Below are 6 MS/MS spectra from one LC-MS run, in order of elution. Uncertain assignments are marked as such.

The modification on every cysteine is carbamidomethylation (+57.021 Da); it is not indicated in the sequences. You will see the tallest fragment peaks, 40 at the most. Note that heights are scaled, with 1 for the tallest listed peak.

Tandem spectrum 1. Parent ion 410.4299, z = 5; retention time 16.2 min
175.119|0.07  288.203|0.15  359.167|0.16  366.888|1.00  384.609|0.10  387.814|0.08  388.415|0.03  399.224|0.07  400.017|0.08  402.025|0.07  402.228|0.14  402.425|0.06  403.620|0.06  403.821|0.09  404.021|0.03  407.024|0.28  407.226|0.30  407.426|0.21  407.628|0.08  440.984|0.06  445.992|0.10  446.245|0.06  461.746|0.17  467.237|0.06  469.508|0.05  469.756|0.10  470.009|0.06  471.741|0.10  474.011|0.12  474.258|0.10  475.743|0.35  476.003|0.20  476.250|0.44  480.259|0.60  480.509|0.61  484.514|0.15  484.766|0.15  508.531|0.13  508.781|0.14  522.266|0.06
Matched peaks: y1 = 175.119, y2 = 288.203, y8³⁺ = 366.888, y14⁵⁺ = 387.814, prec-NH3⁵⁺ = 407.024, b9³⁺ = 407.226, b7²⁺ = 475.743
Peptide: IHREREELRRQQELR (prob. 90%)
Monoisotopic mass: 2047.1148 Da; Protein match: Scaffold attachment factor B1 (SAFB, Q15424); Taxon: Homo sapiens; Residues the ladder does not order: H2-E7, L8-R9, R10-E13

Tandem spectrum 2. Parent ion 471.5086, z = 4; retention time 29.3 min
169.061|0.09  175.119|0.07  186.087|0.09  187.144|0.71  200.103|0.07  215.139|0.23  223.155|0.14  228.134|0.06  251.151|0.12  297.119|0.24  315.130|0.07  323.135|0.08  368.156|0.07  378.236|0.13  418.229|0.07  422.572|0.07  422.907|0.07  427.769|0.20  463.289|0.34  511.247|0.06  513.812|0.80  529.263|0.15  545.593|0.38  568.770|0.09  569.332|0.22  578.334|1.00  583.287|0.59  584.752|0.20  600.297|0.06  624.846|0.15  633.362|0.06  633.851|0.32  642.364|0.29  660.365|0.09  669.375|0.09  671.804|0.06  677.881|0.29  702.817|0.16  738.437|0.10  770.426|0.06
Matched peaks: y1 = 175.119, int GQ = 186.087, a2 = 187.144, int QA = 200.103, b2 = 215.139, int EGQ-H2O = 297.119, int EGQ = 315.130, y6²⁺ = 378.236, y7²⁺ = 427.769, y8²⁺ = 463.289, b5-H2O = 511.247, y9²⁺ = 513.812, b5 = 529.263, y10-H2O²⁺ = 569.332, y10²⁺ = 578.334, b6 = 600.297, y11-H2O²⁺ = 633.362, y11-NH3²⁺ = 633.851, y11²⁺ = 642.364, y12-NH3²⁺ = 669.375, y12²⁺ = 677.881, y6-NH3 = 738.437, y14²⁺ = 770.426
Peptide: TLEGQAQETAVAQRKPR (prob. 99%)
Monoisotopic mass: 1882.0021 Da; Protein match: Protein AHNAK2 (AHNAK2, Q8IVF2); Taxon: Homo sapiens; Residues the ladder does not order: T1-L2, G4-Q5, A12-P16

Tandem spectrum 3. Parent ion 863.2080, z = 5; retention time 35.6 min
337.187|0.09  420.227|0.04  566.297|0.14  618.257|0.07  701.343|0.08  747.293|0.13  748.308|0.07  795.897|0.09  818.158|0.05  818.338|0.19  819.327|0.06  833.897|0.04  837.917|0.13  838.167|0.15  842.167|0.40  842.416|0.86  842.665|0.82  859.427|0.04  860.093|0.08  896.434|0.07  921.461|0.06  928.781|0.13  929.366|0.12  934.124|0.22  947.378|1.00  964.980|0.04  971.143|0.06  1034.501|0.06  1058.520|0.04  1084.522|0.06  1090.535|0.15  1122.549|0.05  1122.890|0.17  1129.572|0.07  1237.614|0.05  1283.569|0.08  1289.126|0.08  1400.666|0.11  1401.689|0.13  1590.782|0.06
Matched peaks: int PPAA = 337.187, y9-NH3²⁺ = 566.297, b5 = 618.257, b6 = 747.293, b14-NH3²⁺ = 748.308, y13²⁺ = 795.897, b7 = 818.338, b8-H2O = 929.366, y24³⁺ = 934.124, b8 = 947.378, y30³⁺ = 1122.549, y30³⁺ M+1 = 1122.890, y19²⁺ = 1129.572, y21²⁺ = 1237.614, b12 = 1283.569, y24²⁺ = 1400.666, y13 = 1590.782
Peptide: KCEAEEAEPPAATQPQTSETQTSHLPESERIHHTVEEK (prob. 60%)

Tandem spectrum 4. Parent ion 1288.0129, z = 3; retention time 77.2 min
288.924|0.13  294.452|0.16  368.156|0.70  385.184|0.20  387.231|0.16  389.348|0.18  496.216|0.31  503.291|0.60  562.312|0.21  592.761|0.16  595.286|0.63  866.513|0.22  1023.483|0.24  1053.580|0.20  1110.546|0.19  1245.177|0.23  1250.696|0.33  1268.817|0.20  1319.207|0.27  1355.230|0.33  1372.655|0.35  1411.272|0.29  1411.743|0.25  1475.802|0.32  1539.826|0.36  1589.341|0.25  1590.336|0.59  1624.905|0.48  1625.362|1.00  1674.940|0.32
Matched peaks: b3-H2O = 368.156, int QQQ = 385.184, b4-H2O = 496.216, y4 = 503.291, b5-H2O = 595.286, y7 = 866.513, b9-H2O = 1023.483, y17²⁺ = 1053.580, y10 = 1250.696, y21²⁺ = 1319.207, y23²⁺ = 1411.272, y12-NH3 = 1475.802, y27²⁺ = 1625.362
Peptide: EQQQVATQQLAFQQQLLQMQQ(deam)LQQQHLLSLQR (prob. 15%) / EQQQVATQQLAFQQQLLQMQ(deam)QLQQQHLLSLQR (prob. 10%) / EQQQVATQQLAFQQQLLQ(deam)MQQLQQQHLLSLQR (prob. 10%) / EQQQVATQQLAFQQQLLQMQQLQQQHLLSLQR with an M+1 precursor (prob. 5%)

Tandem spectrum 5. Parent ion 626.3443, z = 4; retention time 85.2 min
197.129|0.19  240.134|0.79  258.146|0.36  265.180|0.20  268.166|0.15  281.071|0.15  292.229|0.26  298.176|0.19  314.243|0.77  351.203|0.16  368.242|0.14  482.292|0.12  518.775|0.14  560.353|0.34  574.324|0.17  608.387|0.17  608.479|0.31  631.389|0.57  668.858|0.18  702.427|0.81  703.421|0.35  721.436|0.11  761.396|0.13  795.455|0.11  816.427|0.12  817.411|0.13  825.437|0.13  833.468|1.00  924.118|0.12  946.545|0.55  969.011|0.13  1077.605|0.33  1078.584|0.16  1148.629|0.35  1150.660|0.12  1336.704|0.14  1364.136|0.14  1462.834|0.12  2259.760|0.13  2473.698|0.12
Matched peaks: int PV = 197.129, b3-H2O = 240.134, b3 = 258.146, int PVA = 268.166, y5 = 560.353, y6 = 631.389, y13²⁺ = 668.858, y7 = 702.427, b8-H2O = 721.436, y15²⁺ = 761.396, y16²⁺ = 825.437, y8 = 833.468, y9 = 946.545, y10 = 1077.605, y11 = 1148.629, y13 = 1336.704
Peptide: GTVLPVATIQNASTAMLMAASVARK with an M+1 precursor (prob. 90%)
Monoisotopic mass: 2500.3505 Da; Protein match: Zinc finger protein 687 (ZNF687, Q8N1G0); Taxon: Homo sapiens; Residues the ladder does not order: G1-V3, L4-I9, N11-A12, S13-T14, S21-K25

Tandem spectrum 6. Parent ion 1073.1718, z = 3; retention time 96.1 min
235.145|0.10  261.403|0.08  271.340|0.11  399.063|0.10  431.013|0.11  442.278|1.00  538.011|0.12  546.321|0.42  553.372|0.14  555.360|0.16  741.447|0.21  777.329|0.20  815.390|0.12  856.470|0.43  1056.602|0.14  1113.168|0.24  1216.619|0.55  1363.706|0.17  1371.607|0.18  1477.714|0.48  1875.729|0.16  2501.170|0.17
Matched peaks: y4 = 442.278, y5 = 555.360, y6 = 741.447, b7 = 777.329, y7 = 856.470, y9 = 1056.602, y10 = 1216.619, y11 = 1363.706, y12 = 1477.714
Peptide: AYHSGFNQGFNFAEAVNFCTVDWLPLGR (prob. 90%)
Monoisotopic mass: 3216.4876 Da; Protein match: Lysine-specific demethylase 5B (KDM5B, Q9UGL1); Taxon: Homo sapiens; Residues the ladder does not order: A1-N7, Q8-V16, T20-V21, P25-R28

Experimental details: The sample was obtained from Homo sapiens. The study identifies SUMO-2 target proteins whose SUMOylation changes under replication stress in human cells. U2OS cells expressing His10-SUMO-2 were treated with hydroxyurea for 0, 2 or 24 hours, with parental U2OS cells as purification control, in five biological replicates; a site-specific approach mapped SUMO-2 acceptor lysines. Sample conditions: strain: U2OS; treatment: hydroxyurea; time: 24 h; extract: His10-SUMO-2 conjugate purification (denaturing). The protease here was trypsin. Peptide fragmentation: HCD.